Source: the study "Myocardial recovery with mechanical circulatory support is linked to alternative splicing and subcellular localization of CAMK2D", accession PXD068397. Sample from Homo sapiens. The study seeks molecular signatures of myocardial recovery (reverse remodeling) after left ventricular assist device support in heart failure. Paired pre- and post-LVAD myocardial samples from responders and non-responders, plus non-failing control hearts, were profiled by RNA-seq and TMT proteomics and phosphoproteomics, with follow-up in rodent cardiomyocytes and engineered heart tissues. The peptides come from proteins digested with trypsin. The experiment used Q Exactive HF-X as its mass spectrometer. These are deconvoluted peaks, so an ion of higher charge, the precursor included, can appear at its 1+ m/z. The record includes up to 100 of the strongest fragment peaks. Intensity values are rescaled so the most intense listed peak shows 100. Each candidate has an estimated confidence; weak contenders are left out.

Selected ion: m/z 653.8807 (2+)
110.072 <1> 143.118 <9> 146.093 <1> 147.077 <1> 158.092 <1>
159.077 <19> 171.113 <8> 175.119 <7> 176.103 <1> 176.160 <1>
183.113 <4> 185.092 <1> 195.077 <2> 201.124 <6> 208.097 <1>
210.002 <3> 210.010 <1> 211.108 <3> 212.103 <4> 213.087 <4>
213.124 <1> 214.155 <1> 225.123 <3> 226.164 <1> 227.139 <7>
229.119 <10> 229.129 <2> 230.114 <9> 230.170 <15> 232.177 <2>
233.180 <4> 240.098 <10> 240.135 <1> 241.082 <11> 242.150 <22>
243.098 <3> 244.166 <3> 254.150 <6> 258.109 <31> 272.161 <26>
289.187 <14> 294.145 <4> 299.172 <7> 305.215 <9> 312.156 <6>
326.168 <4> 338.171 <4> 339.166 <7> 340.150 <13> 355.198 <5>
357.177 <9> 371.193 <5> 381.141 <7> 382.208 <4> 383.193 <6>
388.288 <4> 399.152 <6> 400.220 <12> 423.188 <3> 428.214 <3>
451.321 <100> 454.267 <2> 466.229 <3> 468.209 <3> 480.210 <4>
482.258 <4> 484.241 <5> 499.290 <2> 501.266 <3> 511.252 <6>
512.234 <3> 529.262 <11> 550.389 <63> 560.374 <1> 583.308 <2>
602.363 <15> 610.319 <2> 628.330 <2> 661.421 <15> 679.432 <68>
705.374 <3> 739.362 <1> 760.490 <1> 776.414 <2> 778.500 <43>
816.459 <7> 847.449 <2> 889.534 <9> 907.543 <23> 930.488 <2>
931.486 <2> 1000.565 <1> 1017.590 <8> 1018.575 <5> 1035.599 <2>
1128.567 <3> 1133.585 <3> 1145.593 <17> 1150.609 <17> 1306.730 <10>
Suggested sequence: TGLQEVEVK[+304.2071]
Confidence: 0.99
Competing matches: none found
Modifications: a TMTpro tag on K9; Chemical formula: C51[13C]7H100N12[15N]2O19; Calculated mass: 1305.7465 Da; Error: +0.3 ppm; Intensity explained: 69%; Bond coverage: 7 of 8; Source protein: Complement C3 (C3, P01024); Precursor neutral mass: 1305.747 Da
Assignments: y1 +K[+304.2071] (451.321), y2 +V (550.389), y3 +E (679.432), y4 +V (778.500), y5 +E (907.543), y6 +Q (1035.599), b2 +TG (159.077), b3 +L (272.161), b4 +Q (400.220), b5 +E (529.262), b6 +V (628.330), y3-18 (661.421), y4-18 (760.490), y5-18 (889.534), y6-18 (1017.590), y6-17 (1018.575), b3-18 (254.150), b4-18 (382.208), b4-17 (383.193), b5-18 (511.252), b5-17 (512.234), b6-18 (610.319), b7-18 (739.362), a3 (244.166), a5 (501.266), int. GL-28 (143.118), int. GL (171.113), int. EV-28 (201.124), int. EV-18 (211.108), int. LQ-28 (214.155), int. EV (229.119), int. QE-28 (230.114), int. QE-18 (240.098), int. LQ (242.150), int. QE (258.109), int. GLQ (299.172), int. QEV-18 (339.166), int. QEV (357.177), int. LQE (371.193), int. GLQE (428.214), cleaved tag (305.215)